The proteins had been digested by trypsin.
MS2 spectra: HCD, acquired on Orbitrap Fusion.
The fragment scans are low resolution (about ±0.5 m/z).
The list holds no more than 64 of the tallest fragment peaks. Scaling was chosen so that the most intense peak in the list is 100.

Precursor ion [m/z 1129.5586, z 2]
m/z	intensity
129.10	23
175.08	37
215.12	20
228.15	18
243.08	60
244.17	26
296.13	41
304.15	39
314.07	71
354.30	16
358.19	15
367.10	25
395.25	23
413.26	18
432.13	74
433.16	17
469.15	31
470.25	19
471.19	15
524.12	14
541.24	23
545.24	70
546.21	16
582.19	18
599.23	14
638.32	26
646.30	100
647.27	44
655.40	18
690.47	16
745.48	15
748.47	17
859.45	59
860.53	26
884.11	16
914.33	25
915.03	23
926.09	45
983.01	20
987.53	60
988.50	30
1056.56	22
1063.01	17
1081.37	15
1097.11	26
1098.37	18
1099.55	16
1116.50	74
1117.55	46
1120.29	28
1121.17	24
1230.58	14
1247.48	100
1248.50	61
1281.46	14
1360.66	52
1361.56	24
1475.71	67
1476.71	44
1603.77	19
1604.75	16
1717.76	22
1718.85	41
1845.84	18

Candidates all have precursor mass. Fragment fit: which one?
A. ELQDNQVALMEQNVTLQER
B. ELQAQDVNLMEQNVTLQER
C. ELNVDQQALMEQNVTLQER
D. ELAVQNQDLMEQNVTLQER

Choice D, ELAVQNQDLMEQNVTLQER.

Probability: 0.99
Explained peaks:
- 175.08: y1
- 215.12: a2
- 243.08: b2
- 296.13: b3-H2O
- 304.15: y2
- 314.07: b3
- 395.25: b4-H2O
- 413.26: b4
- 432.13: y3
- 433.16: y3 iso1
- 524.12: b5-NH3
- 541.24: b5
- 545.24: y4
- 546.21: y4 iso1
- 638.32: b6-NH3
- 646.30: y5
- 647.27: y5 iso1
- 655.40: b6
- 745.48: y6
- 859.45: y7
- 860.53: y7 iso1
- 987.53: y8
- 988.50: y8 iso1
- 1116.50: y9
- 1117.55: y9 iso1
- 1230.58: y10-NH3
- 1247.48: y10
- 1248.50: y10 iso1
- 1360.66: y11
- 1361.56: y11 iso1
- 1475.71: y12
- 1476.71: y12 iso1
- 1603.77: y13
- 1604.75: y13 iso1
- 1717.76: y14
- 1845.84: y15